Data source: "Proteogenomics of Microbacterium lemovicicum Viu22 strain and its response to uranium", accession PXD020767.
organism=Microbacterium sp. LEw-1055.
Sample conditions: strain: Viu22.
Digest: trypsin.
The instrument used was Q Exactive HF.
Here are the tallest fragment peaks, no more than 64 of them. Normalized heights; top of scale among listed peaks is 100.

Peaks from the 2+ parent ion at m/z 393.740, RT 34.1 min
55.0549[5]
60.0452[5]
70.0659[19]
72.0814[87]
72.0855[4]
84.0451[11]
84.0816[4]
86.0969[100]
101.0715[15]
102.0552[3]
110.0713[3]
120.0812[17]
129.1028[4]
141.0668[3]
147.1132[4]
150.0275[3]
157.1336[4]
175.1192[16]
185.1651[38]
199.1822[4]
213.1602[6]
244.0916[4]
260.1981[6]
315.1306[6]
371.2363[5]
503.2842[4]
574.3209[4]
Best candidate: VLADQLK
Confidence: probable, 90%
Modified residues: none
Formula: C35H63N9O11
Theoretical neutral mass: 785.4647 Da
Backbone bonds with an ion: 4 of 6
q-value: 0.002
Stretches of unproven order: V1-L2, D4-Q5
Peak annotations:
86.0969 immonium L/I
72.0814 immonium V
185.1651 a2
101.0715 immonium Q
84.0451 immonium Q-17
315.1306 int(ADQ)
213.1602 b2
260.1981 y2
129.1028 y1-18
84.0816 immonium K-17
147.1132 y1
244.0916 int(DQ)
574.3209 y5
503.2842 y4